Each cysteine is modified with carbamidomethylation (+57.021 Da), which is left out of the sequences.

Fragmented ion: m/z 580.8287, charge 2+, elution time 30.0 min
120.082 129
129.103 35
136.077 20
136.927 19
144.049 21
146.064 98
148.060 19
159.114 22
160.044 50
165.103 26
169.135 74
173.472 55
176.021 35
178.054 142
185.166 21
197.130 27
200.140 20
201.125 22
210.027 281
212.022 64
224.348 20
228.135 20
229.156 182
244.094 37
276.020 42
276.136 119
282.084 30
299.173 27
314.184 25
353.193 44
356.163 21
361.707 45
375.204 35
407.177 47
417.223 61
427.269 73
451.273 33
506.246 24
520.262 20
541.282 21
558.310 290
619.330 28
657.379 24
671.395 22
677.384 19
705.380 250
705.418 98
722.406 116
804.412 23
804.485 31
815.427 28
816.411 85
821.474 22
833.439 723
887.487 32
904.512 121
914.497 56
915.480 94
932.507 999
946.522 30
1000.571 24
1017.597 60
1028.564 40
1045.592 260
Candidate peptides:
- KGQLMFQVLP - very strong, 99%
PTMs: none
Molecular formula: C54H89N13O13S
Specificity: one end was not made by the enzyme
Order taken from the database: K1-Q3
Labelled peaks: 229.156 y2+ | 314.184 b3+ | 427.269 b4+ | 558.310 b5+ | 705.380 b6+ | 353.193 b6++ | 833.439 b7+ | 417.223 b7++ | 932.507 b8+ | 1045.592 b9+ | 541.282 b5-NH3+ | 815.427 b7-H2O+ | 816.411 b7-NH3+ | 914.497 b8-H2O+ | 915.480 b8-NH3+ | 1028.564 b9-NH3+ | 677.384 a6+ | 904.512 a8+ | 1017.597 a9+ | 200.140 int. QV-CO | 228.135 int. QV | 276.136 int. FQ | 299.173 int. GQL | 375.204 int. FQV | 407.177 int. MFQ | 506.246 int. MFQV | 520.262 int. QLMF | 120.082 immonium F

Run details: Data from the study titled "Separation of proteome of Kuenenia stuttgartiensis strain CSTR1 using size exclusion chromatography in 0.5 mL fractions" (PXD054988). Sample from Candidatus Kuenenia stuttgartensis. Experimental condition: run type: fraction series; strain: CSTR1; material: cell extract; extract: size exclusion fraction F3 (0.5 mL); fraction: F3. The peptides come from proteins digested with trypsin. Fragment spectra were generated by HCD and measured on Orbitrap Fusion.